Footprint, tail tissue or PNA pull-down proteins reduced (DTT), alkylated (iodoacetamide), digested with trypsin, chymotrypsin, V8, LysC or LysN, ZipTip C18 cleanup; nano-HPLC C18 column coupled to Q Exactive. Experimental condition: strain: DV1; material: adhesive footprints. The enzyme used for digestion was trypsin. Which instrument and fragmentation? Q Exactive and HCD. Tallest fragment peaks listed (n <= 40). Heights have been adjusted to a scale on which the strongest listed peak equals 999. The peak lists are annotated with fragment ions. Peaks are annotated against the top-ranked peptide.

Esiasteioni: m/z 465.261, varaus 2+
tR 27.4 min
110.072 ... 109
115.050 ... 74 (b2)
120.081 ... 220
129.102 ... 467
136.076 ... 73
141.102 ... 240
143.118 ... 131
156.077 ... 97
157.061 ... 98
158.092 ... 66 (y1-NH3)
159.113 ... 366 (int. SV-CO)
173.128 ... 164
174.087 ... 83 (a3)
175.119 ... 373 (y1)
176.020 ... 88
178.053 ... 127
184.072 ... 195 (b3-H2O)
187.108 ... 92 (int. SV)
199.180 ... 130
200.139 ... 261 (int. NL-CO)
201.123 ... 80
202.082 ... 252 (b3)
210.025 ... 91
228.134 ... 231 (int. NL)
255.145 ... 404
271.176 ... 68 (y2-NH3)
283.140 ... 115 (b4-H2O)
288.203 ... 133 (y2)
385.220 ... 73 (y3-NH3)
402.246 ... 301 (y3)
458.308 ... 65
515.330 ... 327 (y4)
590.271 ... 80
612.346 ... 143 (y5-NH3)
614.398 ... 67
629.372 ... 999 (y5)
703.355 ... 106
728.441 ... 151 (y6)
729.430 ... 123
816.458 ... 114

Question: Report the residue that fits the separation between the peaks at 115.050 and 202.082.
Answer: Observed difference: 87.032. Matching residue: serine (S). Residue mass: 87.032.

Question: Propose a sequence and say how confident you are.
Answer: {"GGSVNLNLR": "very high"}

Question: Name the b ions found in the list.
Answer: b2 and b3.

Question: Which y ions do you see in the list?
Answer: y1, y2, y3, y4, y5 and y6.

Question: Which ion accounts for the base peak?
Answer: m/z 629.372 is due to y5, that is, the last 5 residues (NLNLR), charge 1+.